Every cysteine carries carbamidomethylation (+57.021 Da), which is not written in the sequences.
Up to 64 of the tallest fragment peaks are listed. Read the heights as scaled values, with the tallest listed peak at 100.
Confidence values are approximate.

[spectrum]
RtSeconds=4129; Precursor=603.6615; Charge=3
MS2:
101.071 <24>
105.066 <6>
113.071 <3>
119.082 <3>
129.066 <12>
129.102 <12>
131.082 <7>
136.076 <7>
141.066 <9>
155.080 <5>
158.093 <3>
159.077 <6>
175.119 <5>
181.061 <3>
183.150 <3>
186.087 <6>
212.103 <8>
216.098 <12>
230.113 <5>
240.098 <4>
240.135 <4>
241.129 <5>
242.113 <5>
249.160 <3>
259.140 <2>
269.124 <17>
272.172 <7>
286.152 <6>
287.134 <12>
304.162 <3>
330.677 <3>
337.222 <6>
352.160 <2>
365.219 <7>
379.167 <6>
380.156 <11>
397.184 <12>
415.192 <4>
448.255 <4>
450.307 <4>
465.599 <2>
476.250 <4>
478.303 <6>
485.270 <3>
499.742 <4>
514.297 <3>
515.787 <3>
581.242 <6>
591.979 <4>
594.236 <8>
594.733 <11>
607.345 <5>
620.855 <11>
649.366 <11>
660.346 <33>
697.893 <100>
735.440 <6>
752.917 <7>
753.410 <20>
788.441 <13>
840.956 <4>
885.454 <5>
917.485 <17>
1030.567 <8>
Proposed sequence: GAGTQPGPLLEKPYQPR (prob. 0.99)
Explained intensity: 71% | Cleavages seen: 12 of 16 | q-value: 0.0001 | Organism: Macaca mulatta | Residues whose order the peaks leave open: G1-A2, P8-L9, P13-Q15
Interpreted peaks:
a2+	101.07
b2+	129.07
internal-GT-CO	131.08
immonium Y	136.08
internal-GT-H2O	141.07
internal-PG	155.08
a3+	158.09
internal-GT	159.08
y1+	175.12
b3+	186.09
internal-TQ-H2O	212.10
internal-TQ	230.11
a4+	259.14
b4-H2O+	269.12
y2+	272.17
b4+	287.13
y5++	330.68
internal-PGPL	365.22
b5-H2O+	397.18
b5+	415.19
internal-PGPLL	478.30
y8++	515.79
internal-PGPLLE	607.35
y10++	620.86
y11++	649.37
y5+	660.35
y12++	697.89
y13-H2O++	752.92
y13-NH3++	753.41
y6+	788.44
y15++	840.96
y7+	917.49
y8+	1030.57

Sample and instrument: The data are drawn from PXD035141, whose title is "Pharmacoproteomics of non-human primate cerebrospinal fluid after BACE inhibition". Taxon: Macaca mulatta. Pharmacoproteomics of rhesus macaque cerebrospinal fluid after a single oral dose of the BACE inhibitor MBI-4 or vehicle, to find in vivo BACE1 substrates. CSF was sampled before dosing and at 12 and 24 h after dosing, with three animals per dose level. Sample details: material: cerebrospinal fluid. Digestion protease: trypsin. These are HCD spectra acquired on Q Exactive.